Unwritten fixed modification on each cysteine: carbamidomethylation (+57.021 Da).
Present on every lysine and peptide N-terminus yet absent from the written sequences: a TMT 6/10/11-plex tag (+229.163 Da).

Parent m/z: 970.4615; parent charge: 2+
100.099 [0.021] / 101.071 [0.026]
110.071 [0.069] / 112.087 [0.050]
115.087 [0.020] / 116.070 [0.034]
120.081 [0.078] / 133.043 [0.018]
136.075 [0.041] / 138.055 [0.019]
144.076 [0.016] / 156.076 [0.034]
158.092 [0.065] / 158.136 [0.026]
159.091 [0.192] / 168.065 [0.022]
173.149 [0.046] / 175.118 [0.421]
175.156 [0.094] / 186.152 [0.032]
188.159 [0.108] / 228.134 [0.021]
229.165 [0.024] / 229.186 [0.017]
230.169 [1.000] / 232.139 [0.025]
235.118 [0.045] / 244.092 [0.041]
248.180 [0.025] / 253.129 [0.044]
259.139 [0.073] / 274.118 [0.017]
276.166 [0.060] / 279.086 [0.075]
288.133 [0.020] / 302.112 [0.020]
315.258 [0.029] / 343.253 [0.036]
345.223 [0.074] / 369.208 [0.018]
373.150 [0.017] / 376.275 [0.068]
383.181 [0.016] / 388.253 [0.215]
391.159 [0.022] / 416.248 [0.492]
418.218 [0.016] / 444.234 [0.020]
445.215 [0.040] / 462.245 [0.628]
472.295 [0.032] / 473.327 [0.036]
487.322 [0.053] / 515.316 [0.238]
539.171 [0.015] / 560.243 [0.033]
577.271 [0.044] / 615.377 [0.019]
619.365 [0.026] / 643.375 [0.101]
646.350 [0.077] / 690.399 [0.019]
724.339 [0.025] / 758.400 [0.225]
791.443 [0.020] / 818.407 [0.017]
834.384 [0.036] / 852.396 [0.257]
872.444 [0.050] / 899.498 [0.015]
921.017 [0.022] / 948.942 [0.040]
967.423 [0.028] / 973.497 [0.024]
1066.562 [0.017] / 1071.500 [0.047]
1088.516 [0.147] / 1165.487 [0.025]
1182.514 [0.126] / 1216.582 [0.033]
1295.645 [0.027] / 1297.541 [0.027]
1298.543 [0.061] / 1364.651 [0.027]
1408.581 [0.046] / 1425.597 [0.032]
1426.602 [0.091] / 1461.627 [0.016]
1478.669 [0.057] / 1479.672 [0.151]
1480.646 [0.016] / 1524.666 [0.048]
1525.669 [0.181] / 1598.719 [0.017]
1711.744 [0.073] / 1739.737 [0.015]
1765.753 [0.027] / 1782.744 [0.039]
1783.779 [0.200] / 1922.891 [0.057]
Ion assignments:
175.118,y1
276.166,y2
462.245,y3
577.271,y4
724.339,y5
852.396,y6
967.423,y7
1182.514,y9
1297.541,y10
1425.597,y11
1524.666,y12
416.248,b1
515.316,b2
643.375,b3
758.400,b4
872.444,b5
973.497,b6
1088.516,b7
1216.582,b8
1478.669,b10
158.092,y1-NH3
259.139,y2-NH3
444.234,y3-H2O
445.215,y3-NH3
560.243,y4-NH3
834.384,y6-H2O
1165.487,y9-NH3
1408.581,y11-NH3
1071.500,b7-NH3
388.253,a1
487.322,a2
615.377,a3
228.134,internal VQ
244.092,internal QD
274.118,internal DW-CO
288.133,internal WT
302.112,internal DW
391.159,internal DQF
101.071,imm. Q
112.087,imm. R-NH3
120.081,imm. F
159.091,imm. W
230.169,tag ion
Possible sequences:
1. WVQDNTDQFDWTR [0.99]
Theoretical neutral mass: 1938.9063 Da | Precursor mass error: +1.1 ppm | Intensity explained: 68% | Species: Nematostella vectensis | Precursor neutral mass: 1938.908 Da

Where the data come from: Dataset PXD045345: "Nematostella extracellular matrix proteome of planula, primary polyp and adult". Sample from Nematostella vectensis. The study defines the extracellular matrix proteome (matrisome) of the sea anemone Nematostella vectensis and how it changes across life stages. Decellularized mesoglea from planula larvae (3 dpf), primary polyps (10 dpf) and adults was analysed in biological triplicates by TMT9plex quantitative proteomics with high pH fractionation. Conditions of this sample: material: decellularized mesoglea (extracellular matrix). Digestion protease: trypsin. The experiment used Q Exactive as its mass spectrometer.